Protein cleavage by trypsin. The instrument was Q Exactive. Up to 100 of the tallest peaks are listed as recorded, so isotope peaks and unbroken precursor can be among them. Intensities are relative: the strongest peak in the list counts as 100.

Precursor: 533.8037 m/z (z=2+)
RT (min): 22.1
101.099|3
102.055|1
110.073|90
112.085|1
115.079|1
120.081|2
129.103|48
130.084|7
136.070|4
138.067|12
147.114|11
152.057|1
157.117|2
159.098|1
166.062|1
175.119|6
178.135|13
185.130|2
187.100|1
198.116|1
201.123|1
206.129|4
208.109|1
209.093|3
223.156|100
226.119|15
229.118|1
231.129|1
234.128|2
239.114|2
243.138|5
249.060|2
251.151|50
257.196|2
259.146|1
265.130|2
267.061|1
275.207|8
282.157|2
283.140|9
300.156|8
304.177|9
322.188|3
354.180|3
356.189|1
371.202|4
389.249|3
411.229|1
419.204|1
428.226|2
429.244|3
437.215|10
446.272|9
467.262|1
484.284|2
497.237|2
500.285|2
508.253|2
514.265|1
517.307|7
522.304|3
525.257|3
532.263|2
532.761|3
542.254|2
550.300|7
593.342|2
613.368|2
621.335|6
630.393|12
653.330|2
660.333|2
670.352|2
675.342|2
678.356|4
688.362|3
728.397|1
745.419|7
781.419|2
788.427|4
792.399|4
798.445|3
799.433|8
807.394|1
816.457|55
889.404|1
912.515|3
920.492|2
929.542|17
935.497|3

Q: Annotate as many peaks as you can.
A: 147.114 y(1) +K, 275.207 y(2) +K, 389.249 y(3) +N, 446.272 y(4) +G, 517.307 y(5) +A, 630.393 y(6) +L, 745.419 y(7) +D, 816.457 y(8) +A, 929.542 y(9) +I, 251.151 b(2) +HI, 322.188 b(3) +A, 437.215 b(4) +D, 550.300 b(5) +L, 621.335 b(6) +A, 678.356 b(7) +G, 792.399 b(8) +N, 920.492 b(9) +K, 129.103 y(1)-18, 130.084 y(1)-17, 257.196 y(2)-18, 429.244 y(4)-17, 500.285 y(5)-17, 613.368 y(6)-17, 728.397 y(7)-17, 798.445 y(8)-18, 799.433 y(8)-17, 912.515 y(9)-17, 304.177 b(3)-18, 419.204 b(4)-18, 223.156 a(2), 522.304 a(5), 593.342 a(6), 185.130 int IA, 201.123 int DL-28, 229.118 int DL, 300.156 int IAD, 371.202 int AGNK, 110.073 imm H

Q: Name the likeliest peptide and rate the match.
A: HIADLAGNKK [confident, 99%]

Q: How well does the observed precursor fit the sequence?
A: Taking 533.8038 as the calculated m/z, the error equals -0.2 ppm.